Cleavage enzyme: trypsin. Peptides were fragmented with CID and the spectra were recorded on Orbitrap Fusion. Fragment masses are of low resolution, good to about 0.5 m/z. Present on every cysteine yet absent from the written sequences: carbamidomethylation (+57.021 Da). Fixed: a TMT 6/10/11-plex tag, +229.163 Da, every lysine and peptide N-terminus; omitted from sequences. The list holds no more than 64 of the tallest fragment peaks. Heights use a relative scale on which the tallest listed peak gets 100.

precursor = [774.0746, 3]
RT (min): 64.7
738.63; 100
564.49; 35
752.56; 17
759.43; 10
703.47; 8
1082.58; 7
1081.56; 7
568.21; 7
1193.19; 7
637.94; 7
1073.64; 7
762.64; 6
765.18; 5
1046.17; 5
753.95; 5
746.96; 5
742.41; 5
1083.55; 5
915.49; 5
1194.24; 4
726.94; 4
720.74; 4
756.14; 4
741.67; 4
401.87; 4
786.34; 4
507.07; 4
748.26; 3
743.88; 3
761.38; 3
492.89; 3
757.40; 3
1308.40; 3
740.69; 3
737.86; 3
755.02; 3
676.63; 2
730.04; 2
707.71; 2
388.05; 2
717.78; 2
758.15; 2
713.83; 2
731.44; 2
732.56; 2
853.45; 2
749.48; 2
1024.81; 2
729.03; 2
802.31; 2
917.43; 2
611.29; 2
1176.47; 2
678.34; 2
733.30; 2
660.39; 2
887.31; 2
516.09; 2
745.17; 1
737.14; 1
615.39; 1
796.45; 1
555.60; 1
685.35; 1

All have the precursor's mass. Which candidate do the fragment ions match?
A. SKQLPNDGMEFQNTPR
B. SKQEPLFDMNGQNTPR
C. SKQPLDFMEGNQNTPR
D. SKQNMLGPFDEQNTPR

(C)

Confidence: secure, 99%
Fragment annotation:
786.34  y7
1046.17  y9
1193.19  y10
1308.40  y11
564.49  b6^2+
703.47  b8^2+
759.43  y13^2+ or b9-17^2+
1194.24  y10 isotope